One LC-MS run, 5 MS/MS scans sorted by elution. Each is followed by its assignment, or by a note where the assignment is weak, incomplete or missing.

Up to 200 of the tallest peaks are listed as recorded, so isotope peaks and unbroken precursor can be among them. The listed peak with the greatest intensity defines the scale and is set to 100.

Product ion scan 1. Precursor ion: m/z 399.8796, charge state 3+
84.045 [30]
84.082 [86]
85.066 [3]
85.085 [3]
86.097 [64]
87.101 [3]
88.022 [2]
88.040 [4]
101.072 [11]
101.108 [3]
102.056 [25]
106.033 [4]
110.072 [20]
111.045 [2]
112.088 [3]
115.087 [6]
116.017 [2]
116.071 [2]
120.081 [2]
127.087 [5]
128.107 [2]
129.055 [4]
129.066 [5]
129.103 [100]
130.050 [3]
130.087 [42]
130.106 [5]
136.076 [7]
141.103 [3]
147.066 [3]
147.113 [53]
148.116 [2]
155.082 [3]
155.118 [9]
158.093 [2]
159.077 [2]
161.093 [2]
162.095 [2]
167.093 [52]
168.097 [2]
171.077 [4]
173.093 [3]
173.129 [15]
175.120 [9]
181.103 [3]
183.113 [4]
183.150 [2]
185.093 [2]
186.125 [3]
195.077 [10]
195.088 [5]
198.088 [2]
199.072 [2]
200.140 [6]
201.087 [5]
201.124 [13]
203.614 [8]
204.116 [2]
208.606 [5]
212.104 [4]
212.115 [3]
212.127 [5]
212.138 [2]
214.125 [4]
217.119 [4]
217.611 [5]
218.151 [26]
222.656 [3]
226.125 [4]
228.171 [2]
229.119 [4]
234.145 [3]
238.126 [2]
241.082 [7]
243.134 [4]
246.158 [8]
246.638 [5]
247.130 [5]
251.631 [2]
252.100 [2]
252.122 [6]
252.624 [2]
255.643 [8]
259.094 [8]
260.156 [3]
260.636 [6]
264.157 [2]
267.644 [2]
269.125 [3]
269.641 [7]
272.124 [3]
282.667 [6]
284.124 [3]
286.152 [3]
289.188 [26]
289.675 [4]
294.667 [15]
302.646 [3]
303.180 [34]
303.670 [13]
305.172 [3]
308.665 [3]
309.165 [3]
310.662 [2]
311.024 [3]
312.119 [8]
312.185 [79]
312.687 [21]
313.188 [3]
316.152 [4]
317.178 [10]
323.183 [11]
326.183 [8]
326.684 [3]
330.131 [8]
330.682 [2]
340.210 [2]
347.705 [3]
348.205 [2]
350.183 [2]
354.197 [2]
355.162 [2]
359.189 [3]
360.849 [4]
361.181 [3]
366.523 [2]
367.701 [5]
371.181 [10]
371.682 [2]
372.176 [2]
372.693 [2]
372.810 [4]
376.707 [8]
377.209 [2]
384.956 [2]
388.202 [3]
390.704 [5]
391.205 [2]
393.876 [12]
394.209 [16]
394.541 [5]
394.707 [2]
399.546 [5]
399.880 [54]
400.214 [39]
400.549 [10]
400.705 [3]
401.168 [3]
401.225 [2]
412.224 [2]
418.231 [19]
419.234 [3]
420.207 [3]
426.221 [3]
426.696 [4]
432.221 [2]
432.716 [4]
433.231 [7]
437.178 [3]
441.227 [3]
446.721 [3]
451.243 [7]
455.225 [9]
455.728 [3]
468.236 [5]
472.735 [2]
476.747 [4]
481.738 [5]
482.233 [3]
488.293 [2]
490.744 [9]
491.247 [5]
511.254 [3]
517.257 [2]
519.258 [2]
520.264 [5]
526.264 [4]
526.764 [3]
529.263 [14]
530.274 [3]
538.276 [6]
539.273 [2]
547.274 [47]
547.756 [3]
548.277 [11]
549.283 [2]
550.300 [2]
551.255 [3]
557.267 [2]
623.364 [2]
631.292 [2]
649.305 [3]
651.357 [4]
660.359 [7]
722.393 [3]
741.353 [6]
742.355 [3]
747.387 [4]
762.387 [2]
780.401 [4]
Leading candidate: H[Carbamidomethyl]KQSLEEAAK - 50%; or [Carbamidomethyl]-HKQSLEEAAK - 30%; or HK[Carbamidomethyl]QSLEEAAK - 10%
Same sequence; the site is what is uncertain.
Identified fragments (first sequence): 84.05 [immonium E-H2O], 84.08 [immonium K-NH3], 85.09 [immonium K-NH3 isotope], 86.10 [immonium L/I], 87.10 [immonium L/I isotope], 101.07 [immonium Q], 101.11 [immonium K], 102.06 [immonium E], 110.07 [immonium H], 129.10 [y1-H2O], 130.09 [y1-NH3], 130.11 [y1-H2O isotope], 147.11 [y1], 148.12 [y1 isotope], 167.09 [a1], 168.10 [a1 isotope], 173.09 [internal-EA-CO], 200.14 [y2-H2O], 201.09 [internal-EA], 201.12 [y2-NH3], 217.12 [b3-H2O++], 217.61 [b3-NH3++], 218.15 [y2], 226.13 [b3++], 241.08 [internal-EE-H2O], 243.13 [internal-LE], 259.09 [internal-EE], 260.64 [b4-H2O++], 269.64 [b4++], 272.12 [internal-EAA], 289.19 [y3], 305.17 [b2-H2O], 312.12 [internal-EEA-H2O], 317.18 [b5-H2O++], 323.18 [b2], 326.18 [b5++], 326.68 [b5++ isotope], 330.13 [internal-EEA], 330.68 [y6++], 372.18 [internal-LEE], 390.70 [b6++], 391.21 [b6++ isotope], 393.88 [precursor-H2O+++], 394.21 [precursor-H2O+++ isotope], 394.54 [precursor-H2O+++ 2nd isotope], 399.88 [precursor+++], 400.21 [precursor+++ isotope], 400.55 [precursor+++ 2nd isotope], 401.17 [internal-EEAA], 418.23 [y4], 419.23 [y4 isotope], 433.23 [b3-H2O], 451.24 [b3], 455.23 [b7++], 455.73 [b7++ isotope], 481.74 [b8-H2O++], 482.23 [b8-NH3++], 490.74 [b8++], 491.25 [b8++ isotope], 517.26 [b9-H2O++], 520.26 [b4-H2O], 526.26 [b9++], 526.76 [b9++ isotope], 529.26 [y5-H2O], 538.28 [b4], 547.27 [y5], 548.28 [y5 isotope], 549.28 [y5 2nd isotope], 623.36 [a5], 651.36 [b5], 660.36 [y6], 747.39 [y7], 762.39 [b6-H2O], 780.40 [b6]

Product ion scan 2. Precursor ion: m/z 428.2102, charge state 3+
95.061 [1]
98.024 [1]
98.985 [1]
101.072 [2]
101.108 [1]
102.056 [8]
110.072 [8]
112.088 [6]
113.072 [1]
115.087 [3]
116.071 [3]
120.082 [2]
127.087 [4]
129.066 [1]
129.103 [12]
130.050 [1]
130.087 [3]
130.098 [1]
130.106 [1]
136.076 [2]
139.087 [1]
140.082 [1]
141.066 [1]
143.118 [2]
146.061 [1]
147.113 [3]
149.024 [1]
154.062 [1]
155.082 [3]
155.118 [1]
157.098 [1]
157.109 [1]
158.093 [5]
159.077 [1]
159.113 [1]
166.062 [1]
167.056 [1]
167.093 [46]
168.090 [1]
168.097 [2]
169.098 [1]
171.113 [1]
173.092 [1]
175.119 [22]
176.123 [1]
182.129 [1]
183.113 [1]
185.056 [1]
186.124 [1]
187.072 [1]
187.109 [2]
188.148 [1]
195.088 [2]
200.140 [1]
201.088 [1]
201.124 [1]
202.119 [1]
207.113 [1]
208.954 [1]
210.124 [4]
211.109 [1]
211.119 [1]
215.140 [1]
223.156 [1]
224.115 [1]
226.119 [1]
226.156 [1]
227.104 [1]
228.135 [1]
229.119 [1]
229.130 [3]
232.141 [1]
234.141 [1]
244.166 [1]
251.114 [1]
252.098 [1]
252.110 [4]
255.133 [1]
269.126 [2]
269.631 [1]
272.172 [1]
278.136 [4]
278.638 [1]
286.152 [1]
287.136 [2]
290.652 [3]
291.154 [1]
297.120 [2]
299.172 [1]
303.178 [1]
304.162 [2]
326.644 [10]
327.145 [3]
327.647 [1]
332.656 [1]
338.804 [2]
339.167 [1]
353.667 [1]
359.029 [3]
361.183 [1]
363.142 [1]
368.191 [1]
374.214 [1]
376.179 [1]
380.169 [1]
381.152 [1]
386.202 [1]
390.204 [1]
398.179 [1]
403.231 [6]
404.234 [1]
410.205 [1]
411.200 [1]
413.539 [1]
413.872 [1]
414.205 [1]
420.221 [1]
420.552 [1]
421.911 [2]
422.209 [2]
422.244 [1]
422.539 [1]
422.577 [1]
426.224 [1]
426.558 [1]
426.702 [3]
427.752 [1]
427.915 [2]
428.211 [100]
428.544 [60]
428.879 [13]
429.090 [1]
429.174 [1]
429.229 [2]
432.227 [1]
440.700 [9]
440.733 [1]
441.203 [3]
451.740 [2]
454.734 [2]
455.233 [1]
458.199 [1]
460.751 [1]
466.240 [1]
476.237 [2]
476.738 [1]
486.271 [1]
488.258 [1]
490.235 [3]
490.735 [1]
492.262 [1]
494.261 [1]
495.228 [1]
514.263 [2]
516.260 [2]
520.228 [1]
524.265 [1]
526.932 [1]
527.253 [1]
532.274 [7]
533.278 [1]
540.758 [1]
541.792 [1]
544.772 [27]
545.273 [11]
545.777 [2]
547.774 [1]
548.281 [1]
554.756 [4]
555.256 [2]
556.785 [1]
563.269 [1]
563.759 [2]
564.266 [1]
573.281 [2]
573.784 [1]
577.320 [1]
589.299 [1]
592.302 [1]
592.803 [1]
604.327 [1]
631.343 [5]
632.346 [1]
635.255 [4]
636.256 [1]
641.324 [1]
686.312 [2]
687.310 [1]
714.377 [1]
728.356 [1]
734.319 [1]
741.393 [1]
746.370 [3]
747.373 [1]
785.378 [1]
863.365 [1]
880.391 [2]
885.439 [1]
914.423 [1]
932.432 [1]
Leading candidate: [Carbamidomethyl]-HGERDVEVER - 50%; or H[Carbamidomethyl]GERDVEVER - 40%
Same sequence; the site is what is uncertain.
Identified fragments (first sequence): 102.06 [immonium E], 110.07 [immonium H], 112.09 [immonium R-NH3], 157.11 [y1-H2O], 158.09 [y1-NH3], 159.08 [internal-GE-CO], 167.09 [a1], 168.10 [a1 isotope], 175.12 [y1], 176.12 [y1 isotope], 187.07 [internal-GE], 195.09 [b1], 201.12 [internal-VE-CO], 202.12 [y3++], 211.11 [internal-VE-H2O], 224.12 [a2], 229.12 [internal-VE], 252.11 [b2], 286.15 [y2-H2O], 287.14 [y2-NH3], 304.16 [y2], 326.64 [b5++], 327.15 [b5++ isotope], 327.65 [b5++ 2nd isotope], 363.14 [b3-H2O], 376.18 [b6++], 381.15 [b3], 386.20 [y3-NH3], 403.23 [y3], 404.23 [y3 isotope], 422.21 [precursor-H2O+++], 422.54 [precursor-H2O+++ isotope], 428.21 [precursor+++], 428.54 [precursor+++ isotope], 428.88 [precursor+++ 2nd isotope], 440.70 [b7++], 441.20 [b7++ isotope], 451.74 [y7++], 458.20 [internal-GERD], 490.24 [b8++], 490.74 [b8++ isotope], 514.26 [y4-H2O], 516.26 [y8++], 520.23 [b4-NH3], 532.27 [y4], 533.28 [y4 isotope], 544.77 [y9++], 545.27 [y9++ isotope], 545.78 [y9++ 2nd isotope], 554.76 [b9++], 555.26 [b9++ isotope], 631.34 [y5], 632.35 [y5 isotope], 635.26 [b5-NH3], 636.26 [b5-NH3 isotope], 728.36 [y6-H2O], 734.32 [b6-NH3], 746.37 [y6], 747.37 [y6 isotope], 863.37 [b7-NH3], 880.39 [b7], 885.44 [y7-NH3]

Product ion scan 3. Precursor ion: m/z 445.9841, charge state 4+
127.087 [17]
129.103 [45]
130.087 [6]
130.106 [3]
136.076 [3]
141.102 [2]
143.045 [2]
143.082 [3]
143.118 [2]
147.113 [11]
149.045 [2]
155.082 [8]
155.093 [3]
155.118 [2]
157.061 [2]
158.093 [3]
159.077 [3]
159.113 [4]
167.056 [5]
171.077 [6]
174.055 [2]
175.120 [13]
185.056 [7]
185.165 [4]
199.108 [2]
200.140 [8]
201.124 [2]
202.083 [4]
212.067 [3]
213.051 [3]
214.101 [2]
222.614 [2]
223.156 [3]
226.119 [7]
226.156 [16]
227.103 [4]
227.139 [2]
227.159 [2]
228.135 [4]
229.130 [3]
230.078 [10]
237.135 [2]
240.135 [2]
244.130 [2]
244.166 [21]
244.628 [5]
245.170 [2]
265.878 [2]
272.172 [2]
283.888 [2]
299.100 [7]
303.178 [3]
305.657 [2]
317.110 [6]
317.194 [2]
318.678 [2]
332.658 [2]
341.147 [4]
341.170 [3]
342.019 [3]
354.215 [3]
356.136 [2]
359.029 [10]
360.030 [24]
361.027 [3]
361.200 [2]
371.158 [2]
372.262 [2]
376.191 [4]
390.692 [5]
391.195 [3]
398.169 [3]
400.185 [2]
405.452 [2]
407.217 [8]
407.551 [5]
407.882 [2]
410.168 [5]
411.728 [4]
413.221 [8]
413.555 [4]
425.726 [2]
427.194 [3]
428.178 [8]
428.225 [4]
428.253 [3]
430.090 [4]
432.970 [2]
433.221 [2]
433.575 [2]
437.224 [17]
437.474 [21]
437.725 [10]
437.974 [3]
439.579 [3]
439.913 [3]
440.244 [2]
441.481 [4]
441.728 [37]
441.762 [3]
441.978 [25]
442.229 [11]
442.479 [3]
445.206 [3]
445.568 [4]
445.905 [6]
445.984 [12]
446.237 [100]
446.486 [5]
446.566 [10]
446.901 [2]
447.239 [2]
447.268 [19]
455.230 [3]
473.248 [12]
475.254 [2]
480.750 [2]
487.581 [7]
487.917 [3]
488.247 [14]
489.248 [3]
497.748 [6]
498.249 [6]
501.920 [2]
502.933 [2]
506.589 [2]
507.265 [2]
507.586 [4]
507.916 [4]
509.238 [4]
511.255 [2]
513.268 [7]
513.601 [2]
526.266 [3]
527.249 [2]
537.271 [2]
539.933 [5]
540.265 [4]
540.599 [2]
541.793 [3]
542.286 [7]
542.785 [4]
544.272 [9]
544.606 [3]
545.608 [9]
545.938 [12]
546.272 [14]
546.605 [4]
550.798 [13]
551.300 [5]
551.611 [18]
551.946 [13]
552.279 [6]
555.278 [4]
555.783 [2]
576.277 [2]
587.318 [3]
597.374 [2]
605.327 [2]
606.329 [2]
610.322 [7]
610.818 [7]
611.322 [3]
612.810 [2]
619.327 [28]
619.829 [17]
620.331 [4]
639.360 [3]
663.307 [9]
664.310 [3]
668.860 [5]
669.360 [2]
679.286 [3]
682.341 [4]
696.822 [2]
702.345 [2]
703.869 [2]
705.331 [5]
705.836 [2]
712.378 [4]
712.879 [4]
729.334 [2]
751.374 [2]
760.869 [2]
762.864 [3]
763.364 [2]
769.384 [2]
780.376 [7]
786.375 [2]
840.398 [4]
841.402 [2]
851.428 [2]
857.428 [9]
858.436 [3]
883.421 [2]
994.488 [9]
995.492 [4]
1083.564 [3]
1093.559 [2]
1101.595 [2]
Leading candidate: KDNSVHW[Dioxidation]ERPQKPK - 90%
Explained intensity: 43%
Order not fixed by the main ion series: E8-R9, P10-Q11
Identified fragments: 129.10 [y1-H2O], 130.09 [y1-NH3], 130.11 [y1-H2O isotope], 147.11 [y1], 171.08 [b3-NH3++], 214.10 [b4-H2O++], 226.12 [b2-H2O], 226.16 [y2-H2O], 227.10 [b2-NH3], 227.14 [y2-NH3], 227.16 [y2-H2O isotope], 244.13 [b2], 244.17 [y2], 245.17 [y2 isotope], 299.10 [internal-DNS-H2O], 317.11 [internal-DNS], 332.66 [b6-NH3++], 341.15 [b3-NH3], 341.17 [b6++], 354.22 [internal-PQK], 372.26 [y3], 413.22 [y9+++], 413.56 [y9+++ isotope], 427.19 [b4-H2O], 428.18 [b4-NH3], 441.48 [precursor-H2O++++], 441.73 [precursor-NH3++++], 441.76 [y7++], 441.98 [precursor-NH3++++ isotope], 442.23 [precursor-NH3++++ 2nd isotope], 442.48 [precursor-NH3++++ 3rd isotope], 445.98 [precursor++++], 475.25 [y11+++], 513.27 [y12+++], 513.60 [y12+++ isotope], 526.27 [b5-H2O], 527.25 [b5-NH3], 541.79 [y8-H2O++], 542.29 [y8-NH3++], 542.79 [y8-NH3++ isotope], 544.27 [b5], 545.61 [b13+++], 545.94 [b13+++ isotope], 546.27 [b13+++ 2nd isotope], 546.61 [b13+++ 3rd isotope], 550.80 [y8++], 551.30 [y8++ isotope], 551.61 [y13+++], 551.95 [y13+++ isotope], 552.28 [y13+++ 2nd isotope], 597.37 [y5], 610.32 [y9-H2O++], 610.82 [y9-H2O++ isotope], 611.32 [y9-H2O++ 2nd isotope], 619.33 [y9++], 619.83 [y9++ isotope], 620.33 [y9++ 2nd isotope], 668.86 [y10++], 669.36 [y10++ isotope], 696.82 [b11-NH3++], 703.87 [y11-NH3++], 705.33 [b11++], 705.84 [b11++ isotope], 712.38 [y11++], 712.88 [y11++ isotope], 760.87 [b12-NH3++], 769.38 [b12++], 1083.56 [y8-NH3]

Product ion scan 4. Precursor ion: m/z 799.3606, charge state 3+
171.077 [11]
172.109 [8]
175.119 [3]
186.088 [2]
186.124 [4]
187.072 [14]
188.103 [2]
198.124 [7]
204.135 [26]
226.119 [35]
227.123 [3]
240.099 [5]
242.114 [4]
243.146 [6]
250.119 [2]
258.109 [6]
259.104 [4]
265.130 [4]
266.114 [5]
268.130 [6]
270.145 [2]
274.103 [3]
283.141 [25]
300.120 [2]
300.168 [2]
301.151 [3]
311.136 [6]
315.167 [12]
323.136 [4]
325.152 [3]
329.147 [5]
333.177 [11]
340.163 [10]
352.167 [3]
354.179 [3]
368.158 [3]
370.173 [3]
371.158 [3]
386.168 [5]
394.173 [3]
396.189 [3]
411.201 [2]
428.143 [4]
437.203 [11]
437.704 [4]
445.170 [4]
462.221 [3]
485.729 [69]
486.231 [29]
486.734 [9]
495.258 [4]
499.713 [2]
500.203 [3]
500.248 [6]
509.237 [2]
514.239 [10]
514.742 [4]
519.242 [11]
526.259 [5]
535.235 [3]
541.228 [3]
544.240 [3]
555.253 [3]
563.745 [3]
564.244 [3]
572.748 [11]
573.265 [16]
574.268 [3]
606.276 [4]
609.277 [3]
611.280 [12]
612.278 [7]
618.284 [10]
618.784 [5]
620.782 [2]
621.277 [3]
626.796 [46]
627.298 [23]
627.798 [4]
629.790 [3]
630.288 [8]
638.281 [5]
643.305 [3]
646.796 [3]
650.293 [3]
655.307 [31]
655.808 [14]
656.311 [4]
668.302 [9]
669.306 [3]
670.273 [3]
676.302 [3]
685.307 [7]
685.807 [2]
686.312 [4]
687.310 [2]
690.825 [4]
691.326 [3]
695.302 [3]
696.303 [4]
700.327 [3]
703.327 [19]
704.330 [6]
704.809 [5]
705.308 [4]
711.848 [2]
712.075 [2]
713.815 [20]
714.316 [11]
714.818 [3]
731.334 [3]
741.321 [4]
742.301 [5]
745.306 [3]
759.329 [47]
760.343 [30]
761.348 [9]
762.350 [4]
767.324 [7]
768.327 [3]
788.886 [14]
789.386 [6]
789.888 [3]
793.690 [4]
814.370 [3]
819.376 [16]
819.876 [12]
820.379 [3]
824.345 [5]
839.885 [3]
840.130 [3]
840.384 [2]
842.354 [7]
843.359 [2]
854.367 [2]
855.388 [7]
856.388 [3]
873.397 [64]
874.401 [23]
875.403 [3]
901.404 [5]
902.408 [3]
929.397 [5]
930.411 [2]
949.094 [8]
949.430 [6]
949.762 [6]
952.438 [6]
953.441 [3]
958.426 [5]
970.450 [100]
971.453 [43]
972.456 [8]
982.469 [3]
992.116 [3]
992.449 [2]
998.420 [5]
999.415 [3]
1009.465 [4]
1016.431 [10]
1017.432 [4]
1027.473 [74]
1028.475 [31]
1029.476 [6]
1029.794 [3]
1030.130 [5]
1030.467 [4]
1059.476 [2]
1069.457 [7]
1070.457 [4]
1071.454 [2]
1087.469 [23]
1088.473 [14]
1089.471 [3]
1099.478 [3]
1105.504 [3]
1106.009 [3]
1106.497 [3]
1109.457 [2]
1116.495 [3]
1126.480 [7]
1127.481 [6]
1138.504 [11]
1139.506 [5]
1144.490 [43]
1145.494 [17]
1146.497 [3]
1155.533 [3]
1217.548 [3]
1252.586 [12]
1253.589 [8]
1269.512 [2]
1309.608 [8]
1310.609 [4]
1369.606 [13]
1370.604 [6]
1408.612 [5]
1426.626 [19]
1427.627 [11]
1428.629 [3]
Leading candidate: GESGNKGEP[Oxidation]GSAGPQGPP[Oxidation]GPSGEEGK - 75%
Identified fragments: 171.08 [internal-P[Oxidation]G], 186.09 [internal-QG], 186.12 [y2-H2O], 187.07 [b2], 198.12 [internal-PQ-CO], 204.14 [y2], 226.12 [internal-PQ], 227.12 [internal-PQ isotope], 240.10 [internal-P[Oxidation]GS-H2O], 242.11 [internal-GPS], 243.15 [internal-NK], 258.11 [internal-P[Oxidation]GS], 259.10 [internal-SGN], 268.13 [internal-GPP[Oxidation]], 274.10 [b3], 283.14 [internal-GPQ], 300.12 [internal-GEP[Oxidation]], 300.17 [internal-GNK], 315.17 [y3-H2O], 325.15 [internal-GPP[Oxidation]G], 329.15 [internal-P[Oxidation]GSA], 333.18 [y3], 340.16 [internal-GPQG], 352.17 [y7++], 354.18 [internal-AGPQ], 371.16 [internal-PSGE], 386.17 [internal-P[Oxidation]GSAG], 396.19 [internal-QGPP[Oxidation]], 428.14 [b5-NH3], 437.20 [y9++], 437.70 [y9++ isotope], 445.17 [b5], 462.22 [y4], 485.73 [y10++], 486.23 [y10++ isotope], 486.73 [y10++ 2nd isotope], 499.71 [b11-H2O++], 500.20 [b11-NH3++], 509.24 [internal-PP[Oxidation]GPSG], 514.24 [y11++], 514.74 [y11++ isotope], 519.24 [y5], 535.24 [b12-H2O++], 541.23 [internal-P[Oxidation]GPSGE], 544.24 [b12++], 555.25 [b6-H2O], 563.75 [b13-H2O++], 564.24 [b13-H2O++ isotope], 572.75 [b13++], 573.27 [b6], 574.27 [b6 isotope], 606.28 [y6], 618.28 [y13-NH3++], 618.78 [y13-NH3++ isotope], 621.28 [b14++], 626.80 [y13++], 627.30 [y13++ isotope], 627.80 [y13++ 2nd isotope], 630.29 [b7], 646.80 [y14-NH3++], 655.31 [y14++], 655.81 [y14++ isotope], 656.31 [y14++ 2nd isotope], 676.30 [b15-H2O++], 685.31 [b15++], 685.81 [b15++ isotope], 686.31 [b15++ 2nd isotope], 690.83 [y15++], 691.33 [y15++ isotope], 703.33 [y7], 704.33 [y7 isotope], 704.81 [b16-H2O++], 705.31 [b16-H2O++ isotope], 713.82 [b16++], 714.32 [b16++ isotope], 714.82 [b16++ 2nd isotope], 731.33 [a8], 741.32 [b8-H2O], 742.30 [b8-NH3], 759.33 [b8], 760.34 [y8], 761.35 [y8 isotope], 762.35 [y8 2nd isotope], 793.69 [precursor-NH3+++], 819.38 [y18++], 819.88 [y18++ isotope], 820.38 [y18++ 2nd isotope], 854.37 [b9-H2O], 855.39 [y9-H2O], 856.39 [y9-H2O isotope], 873.40 [y9], 874.40 [y9 isotope], 875.40 [y9 2nd isotope], 901.40 [a10], 902.41 [a10 isotope], 929.40 [b10], 952.44 [y10-H2O], 953.44 [y10-H2O isotope], 970.45 [y10], 971.45 [y10 isotope], 972.46 [y10 2nd isotope], 998.42 [b11-H2O], 999.42 [b11-H2O isotope], 1009.47 [y11-H2O], 1016.43 [b11], 1017.43 [b11 isotope], 1027.47 [y11], 1028.48 [y11 isotope], 1029.48 [y11 2nd isotope], 1059.48 [a12], 1069.46 [b12-H2O], 1070.46 [b12-H2O isotope], 1071.45 [b12-H2O 2nd isotope], 1087.47 [b12], 1088.47 [b12 isotope], 1089.47 [b12 2nd isotope], 1105.50 [y24++], 1106.01 [y24++ isotope], 1116.50 [a13], 1126.48 [b13-H2O], 1127.48 [b13-H2O isotope], 1138.50 [y12-NH3], 1139.51 [y12-NH3 isotope], 1144.49 [b13], 1145.49 [b13 isotope], 1146.50 [b13 2nd isotope], 1155.53 [y12], 1252.59 [y13], 1253.59 [y13 isotope], 1309.61 [y14], 1310.61 [y14 isotope], 1369.61 [b15], 1370.60 [b15 isotope], 1408.61 [b16-H2O], 1426.63 [b16], 1427.63 [b16 isotope], 1428.63 [b16 2nd isotope]

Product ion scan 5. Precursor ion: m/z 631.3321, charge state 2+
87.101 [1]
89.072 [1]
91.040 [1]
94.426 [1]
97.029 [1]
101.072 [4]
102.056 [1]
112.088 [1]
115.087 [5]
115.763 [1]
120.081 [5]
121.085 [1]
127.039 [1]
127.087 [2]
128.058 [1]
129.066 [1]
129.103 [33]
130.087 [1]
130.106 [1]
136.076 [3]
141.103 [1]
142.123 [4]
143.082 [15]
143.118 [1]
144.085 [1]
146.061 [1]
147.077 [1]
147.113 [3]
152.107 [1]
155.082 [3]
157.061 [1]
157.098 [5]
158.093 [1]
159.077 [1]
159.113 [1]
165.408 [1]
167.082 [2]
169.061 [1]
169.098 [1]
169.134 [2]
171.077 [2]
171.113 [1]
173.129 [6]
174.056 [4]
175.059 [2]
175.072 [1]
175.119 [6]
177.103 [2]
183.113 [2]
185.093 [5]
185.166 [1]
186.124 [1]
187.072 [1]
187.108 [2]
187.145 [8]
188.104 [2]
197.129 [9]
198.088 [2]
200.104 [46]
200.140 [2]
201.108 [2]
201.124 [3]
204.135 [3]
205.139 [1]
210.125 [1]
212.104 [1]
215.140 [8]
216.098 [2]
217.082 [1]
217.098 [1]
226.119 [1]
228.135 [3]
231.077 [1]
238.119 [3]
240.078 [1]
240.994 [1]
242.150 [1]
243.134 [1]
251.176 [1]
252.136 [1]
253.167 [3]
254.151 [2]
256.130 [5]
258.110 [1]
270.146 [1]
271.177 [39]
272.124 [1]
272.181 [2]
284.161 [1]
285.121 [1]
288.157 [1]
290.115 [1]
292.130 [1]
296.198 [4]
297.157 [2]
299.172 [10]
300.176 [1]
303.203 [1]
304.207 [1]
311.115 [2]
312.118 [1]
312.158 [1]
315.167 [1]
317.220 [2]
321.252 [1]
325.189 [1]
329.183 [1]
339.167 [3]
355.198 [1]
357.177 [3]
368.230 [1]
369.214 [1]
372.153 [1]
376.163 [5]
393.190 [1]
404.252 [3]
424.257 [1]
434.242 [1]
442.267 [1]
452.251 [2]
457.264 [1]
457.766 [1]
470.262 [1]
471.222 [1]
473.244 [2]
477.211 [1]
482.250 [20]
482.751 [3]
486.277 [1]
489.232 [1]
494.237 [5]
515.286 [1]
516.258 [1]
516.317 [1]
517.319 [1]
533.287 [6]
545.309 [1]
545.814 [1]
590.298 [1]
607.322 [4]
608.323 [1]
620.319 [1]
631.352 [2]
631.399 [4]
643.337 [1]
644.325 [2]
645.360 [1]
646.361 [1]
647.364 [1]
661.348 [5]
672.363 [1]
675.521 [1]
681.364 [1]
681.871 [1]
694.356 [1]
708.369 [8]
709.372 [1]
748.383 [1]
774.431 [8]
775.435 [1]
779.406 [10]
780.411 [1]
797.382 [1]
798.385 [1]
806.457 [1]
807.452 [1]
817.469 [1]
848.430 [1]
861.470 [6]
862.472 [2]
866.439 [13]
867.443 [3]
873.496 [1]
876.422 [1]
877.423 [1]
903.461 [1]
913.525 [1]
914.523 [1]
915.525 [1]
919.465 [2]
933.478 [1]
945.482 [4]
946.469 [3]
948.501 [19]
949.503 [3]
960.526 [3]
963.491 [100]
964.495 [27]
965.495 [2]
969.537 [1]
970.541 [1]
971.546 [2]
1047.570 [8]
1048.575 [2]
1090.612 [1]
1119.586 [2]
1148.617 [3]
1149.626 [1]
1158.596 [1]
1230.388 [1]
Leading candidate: AAGVPSATITW[Dioxidation]R - 90%
Explained intensity: 66%
Order not fixed by the main ion series: none
Identified fragments: 101.07 [internal-AG-CO], 112.09 [immonium R-NH3], 115.09 [a2], 129.07 [internal-AG], 129.10 [internal-GV-CO], 130.11 [internal-GV-CO isotope], 143.08 [b2], 144.09 [b2 isotope], 157.10 [internal-GV], 158.09 [y1-NH3], 159.08 [internal-SA], 167.08 [internal-PS-H2O], 169.13 [internal-VP-CO], 175.12 [y1], 185.09 [internal-PS], 187.15 [internal-TI-CO], 197.13 [internal-VP], 200.10 [b3], 201.11 [b3 isotope], 215.14 [internal-TI], 228.14 [internal-AGV], 238.12 [internal-PSA-H2O], 254.15 [internal-GVP], 256.13 [internal-PSA], 271.18 [a4], 272.18 [a4 isotope], 284.16 [internal-VPS], 299.17 [b4], 300.18 [b4 isotope], 325.19 [internal-AGVP], 355.20 [internal-VPSA], 357.18 [internal-PSAT], 376.16 [y2-NH3], 393.19 [y2], 470.26 [internal-PSATI], 473.24 [y8-H2O++], 477.21 [y3-NH3], 482.25 [y8++], 482.75 [y8++ isotope], 494.24 [y3], 590.30 [y4-NH3], 607.32 [y4], 608.32 [y4 isotope], 708.37 [y5], 709.37 [y5 isotope], 779.41 [y6], 780.41 [y6 isotope], 848.43 [y7-H2O], 866.44 [y7], 867.44 [y7 isotope], 945.48 [y8-H2O], 946.47 [y8-NH3], 963.49 [y8], 964.50 [y8 isotope], 965.50 [y8 2nd isotope], 1119.59 [y10]

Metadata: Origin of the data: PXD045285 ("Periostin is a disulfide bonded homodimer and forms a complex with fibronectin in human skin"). The analysed material came from Homo sapiens. Proteolytic enzyme: trypsin. These are HCD spectra acquired on Orbitrap Eclipse.